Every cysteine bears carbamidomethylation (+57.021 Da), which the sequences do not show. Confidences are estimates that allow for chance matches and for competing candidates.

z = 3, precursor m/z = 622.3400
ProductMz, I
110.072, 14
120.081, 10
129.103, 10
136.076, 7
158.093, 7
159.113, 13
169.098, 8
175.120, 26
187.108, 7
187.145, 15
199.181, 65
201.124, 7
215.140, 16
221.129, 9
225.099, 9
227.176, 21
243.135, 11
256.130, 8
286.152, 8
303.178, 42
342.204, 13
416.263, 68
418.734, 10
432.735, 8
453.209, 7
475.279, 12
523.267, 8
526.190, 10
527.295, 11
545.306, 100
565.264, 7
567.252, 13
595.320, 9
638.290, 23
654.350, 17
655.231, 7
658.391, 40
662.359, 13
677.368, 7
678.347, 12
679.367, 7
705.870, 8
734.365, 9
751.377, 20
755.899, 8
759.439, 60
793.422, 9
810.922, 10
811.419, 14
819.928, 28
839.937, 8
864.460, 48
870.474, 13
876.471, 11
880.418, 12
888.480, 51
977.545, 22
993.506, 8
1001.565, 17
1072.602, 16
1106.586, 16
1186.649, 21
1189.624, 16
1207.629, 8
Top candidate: LLDLSHNALETLELGAR
ID confidence: probable
Elemental formula: C81H137N23O27; Calculated monoisotopic mass: 1864.0054 Da; Cleavages seen: 15 of 16; From protein: Transforming growth factor beta activator LRRC32 (LRRC32, Q14392); Taxon: Homo sapiens; Observed mass: 1863.998 Da; Order not shown by the fragments: G15-A16
Interpreted peaks: imm H = 110.072; y1-NH3 = 158.093; y1 = 175.120; internal TL-CO = 187.145; a2 = 199.181; internal LS = 201.124; internal TL = 215.140; internal SH = 225.099; b2 = 227.176; internal LE = 243.135; y3-NH3 = 286.152; y3 = 303.178; b3 = 342.204; y4 = 416.263; b8++ = 432.735; internal DLSH = 453.209; y5-H2O = 527.295; y5 = 545.306; b11-H2O++ = 595.320; y6 = 658.391; y12++ = 662.359; y13++ = 705.870; y7 = 759.439; b7 = 793.422; y15-H2O++ = 810.922; y15-NH3++ = 811.419; y15++ = 819.928; b8 = 864.460; y8-H2O = 870.474; y16++ = 876.471; y8 = 888.480; b9 = 977.545; y9 = 1001.565; y10 = 1072.602; b10 = 1106.586; y11 = 1186.649; b11-H2O = 1189.624; b11 = 1207.629

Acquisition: Taxon: Homo sapiens. The technique used to fragment the peptides was HCD.